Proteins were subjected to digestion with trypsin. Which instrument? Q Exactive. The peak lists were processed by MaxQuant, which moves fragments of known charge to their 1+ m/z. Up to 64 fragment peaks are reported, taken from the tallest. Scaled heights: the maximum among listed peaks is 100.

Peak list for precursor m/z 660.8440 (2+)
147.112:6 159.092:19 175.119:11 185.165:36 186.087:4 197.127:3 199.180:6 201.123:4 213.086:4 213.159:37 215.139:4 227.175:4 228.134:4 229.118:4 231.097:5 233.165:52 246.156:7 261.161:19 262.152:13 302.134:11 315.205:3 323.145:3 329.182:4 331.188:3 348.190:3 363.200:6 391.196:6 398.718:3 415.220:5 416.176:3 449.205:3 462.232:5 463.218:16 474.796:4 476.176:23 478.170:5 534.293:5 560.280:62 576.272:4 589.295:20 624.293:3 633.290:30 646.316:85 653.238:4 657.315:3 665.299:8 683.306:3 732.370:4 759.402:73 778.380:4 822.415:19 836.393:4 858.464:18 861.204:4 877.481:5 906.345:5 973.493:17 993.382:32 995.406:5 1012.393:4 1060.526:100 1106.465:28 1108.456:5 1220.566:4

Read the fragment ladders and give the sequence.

The precursor ion at m/z 660.8440 carries charge 2+, so its neutral mass is 1319.673 Da.

In the y series, reading runs from the C-terminus and begins at water plus a proton (19.018):
y1 175.119: +156.101 = R
y2 262.152: +87.033 = S
y3 363.200: +101.048 = T
y5 589.295: +226.095 = perhaps E + P (order unknown)
y6 646.316: +57.021 = G
y7 759.402: +113.086 = L/I
y8 858.464: +99.062 = V
y9 973.493: +115.029 = D
y10 1060.526: +87.033 = S
Difference between MH+ and the last y ion: 260.15 = perhaps F + L/I (order unknown)

b series, reading in from the N-terminus, initial value a proton (1.007):
b2 261.161: +260.154 = perhaps F + L/I (order unknown)
b3 348.190: +87.029 = S
b4 463.218: +115.028 = D

Partial sequence: <gap 260.154>SDVLG<gap 226.095>TSR. Mass does not tell L from I, so L stands for either.

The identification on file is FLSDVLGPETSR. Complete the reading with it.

The gap of 260.154 is FL, calculated 260.152.
The gap of 226.095 is PE, calculated 226.095.
Peptide mass: 1319.672 Da (calculated).

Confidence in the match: 99%
Matched peaks: 175.119 = y1 | 185.165 = VL-CO internal | 201.123 = LS internal | 213.086 = ET-H2O internal | 213.159 = VL internal | 231.097 = ET internal | 233.165 = a2 | 261.161 = b2 | 262.152 = y2 | 302.134 = SDV internal | 348.190 = b3 | 363.200 = y3 | 415.220 = LSDV internal | 463.218 = b4 | 589.295 = y5 | 646.316 = y6 | 759.402 = y7 | 858.464 = y8 | 973.493 = y9 | 1060.526 = y10